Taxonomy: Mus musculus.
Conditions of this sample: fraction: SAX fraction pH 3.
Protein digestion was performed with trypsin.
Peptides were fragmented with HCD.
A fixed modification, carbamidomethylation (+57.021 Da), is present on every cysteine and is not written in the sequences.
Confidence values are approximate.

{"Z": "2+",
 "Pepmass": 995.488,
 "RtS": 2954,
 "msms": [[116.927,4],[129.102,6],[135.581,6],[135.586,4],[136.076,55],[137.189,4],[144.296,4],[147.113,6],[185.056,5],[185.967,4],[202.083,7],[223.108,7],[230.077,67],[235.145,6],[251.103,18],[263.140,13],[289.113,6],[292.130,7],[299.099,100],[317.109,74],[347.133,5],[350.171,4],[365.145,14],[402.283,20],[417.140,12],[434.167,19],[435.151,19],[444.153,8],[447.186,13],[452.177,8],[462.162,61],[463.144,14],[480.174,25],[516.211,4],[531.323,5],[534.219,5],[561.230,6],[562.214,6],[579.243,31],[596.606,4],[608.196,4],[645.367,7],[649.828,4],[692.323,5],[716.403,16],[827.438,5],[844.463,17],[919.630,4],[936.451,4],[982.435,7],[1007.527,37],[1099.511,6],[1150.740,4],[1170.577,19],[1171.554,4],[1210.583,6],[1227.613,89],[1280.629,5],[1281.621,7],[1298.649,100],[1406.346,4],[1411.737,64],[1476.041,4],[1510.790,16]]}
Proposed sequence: DNSYVIAGYYQANERVK (prob. 99%)
Modifications: none | Molecular formula: C88H132N24O29 | Calculated mass: 1988.9592 Da | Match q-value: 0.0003 | Measured neutral mass: 1988.961 Da | Stretches of unproven order: D1-N2, G8-Y9, R15-V16
Ions assigned:
m/z 129.102: y1-H2O
m/z 136.076: imm. Y
m/z 147.113: y1
m/z 202.083: a2
m/z 223.108: int. SY-CO
m/z 230.077: b2
m/z 235.145: int. YV-CO
m/z 251.103: int. SY
m/z 263.140: int. YV
m/z 289.113: a3
m/z 292.130: int. YQ
m/z 299.099: b3-H2O
m/z 317.109: b3
m/z 347.133: int. NSY-H2O
m/z 350.171: int. SYV
m/z 365.145: int. NSY
m/z 402.283: y3
m/z 452.177: a4
m/z 462.162: b4-H2O
m/z 463.144: b4-NH3
m/z 480.174: b4
m/z 531.323: y4
m/z 561.230: b5-H2O
m/z 562.214: b5-NH3
m/z 579.243: b5
m/z 645.367: y5
m/z 649.828: y11^2
m/z 692.323: b6
m/z 716.403: y6
m/z 827.438: y7-NH3
m/z 844.463: y7
m/z 1007.527: y8
m/z 1210.583: y10-NH3
m/z 1227.613: y10
m/z 1280.629: y11-H2O
m/z 1281.621: y11-NH3
m/z 1298.649: y11
m/z 1411.737: y12
m/z 1510.790: y13